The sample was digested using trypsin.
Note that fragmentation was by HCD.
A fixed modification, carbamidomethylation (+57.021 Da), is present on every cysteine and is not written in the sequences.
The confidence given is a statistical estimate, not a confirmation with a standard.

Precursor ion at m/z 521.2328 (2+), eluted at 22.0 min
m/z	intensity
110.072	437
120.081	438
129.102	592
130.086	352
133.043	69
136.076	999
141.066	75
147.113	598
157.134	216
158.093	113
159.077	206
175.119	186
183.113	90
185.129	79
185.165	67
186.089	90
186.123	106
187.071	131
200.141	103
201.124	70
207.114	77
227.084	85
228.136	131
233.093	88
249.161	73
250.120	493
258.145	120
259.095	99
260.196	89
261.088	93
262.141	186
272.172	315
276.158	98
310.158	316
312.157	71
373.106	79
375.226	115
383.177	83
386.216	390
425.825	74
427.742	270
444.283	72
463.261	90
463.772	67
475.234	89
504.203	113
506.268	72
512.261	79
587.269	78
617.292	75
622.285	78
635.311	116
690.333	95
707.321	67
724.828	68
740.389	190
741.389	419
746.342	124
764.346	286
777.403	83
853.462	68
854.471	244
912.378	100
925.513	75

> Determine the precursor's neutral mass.
Subtract 1.00728 from the m/z and multiply the result by 2: 1040.451 Da.

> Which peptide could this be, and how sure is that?
NYEEMLDK [0.99]

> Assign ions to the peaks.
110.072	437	unknown
120.081	438	unknown
129.102	592	y1-H2O
130.086	352	y1-NH3
133.043	69	unknown
136.076	999	imm(Y)
141.066	75	unknown
147.113	598	y1
157.134	216	unknown
158.093	113	unknown
159.077	206	unknown
175.119	186	unknown
183.113	90	unknown
185.129	79	unknown
185.165	67	unknown
186.089	90	unknown
186.123	106	unknown
187.071	131	unknown
200.141	103	unknown
201.124	70	unknown
207.114	77	unknown
227.084	85	unknown
228.136	131	unknown
233.093	88	unknown
249.161	73	unknown
250.120	493	a2
258.145	120	unknown
259.095	99	unknown
260.196	89	unknown
261.088	93	b2-NH3
262.141	186	y2
272.172	315	unknown
276.158	98	unknown
310.158	316	unknown
312.157	71	unknown
373.106	79	unknown
375.226	115	y3
383.177	83	unknown
386.216	390	unknown
425.825	74	unknown
427.742	270	unknown
444.283	72	unknown
463.261	90	unknown
463.772	67	unknown
475.234	89	unknown
504.203	113	unknown
506.268	72	y4
512.261	79	unknown
587.269	78	unknown
617.292	75	y5-H2O
622.285	78	unknown
635.311	116	y5
690.333	95	unknown
707.321	67	unknown
724.828	68	unknown
740.389	190	unknown
741.389	419	unknown
746.342	124	y6-H2O
764.346	286	y6
777.403	83	unknown
853.462	68	unknown
854.471	244	unknown
912.378	100	unknown
925.513	75	unknown

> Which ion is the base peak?
Identity of m/z 136.076: imm(Y) - the immonium ion of tyrosine.

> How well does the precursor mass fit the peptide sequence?
The m/z should be 521.2315 in theory, so the error is +2.5 ppm.

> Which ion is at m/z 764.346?
The peak at m/z 764.346 belongs to y6, i.e. the last 6 residues (EEMLDK), charge 1+.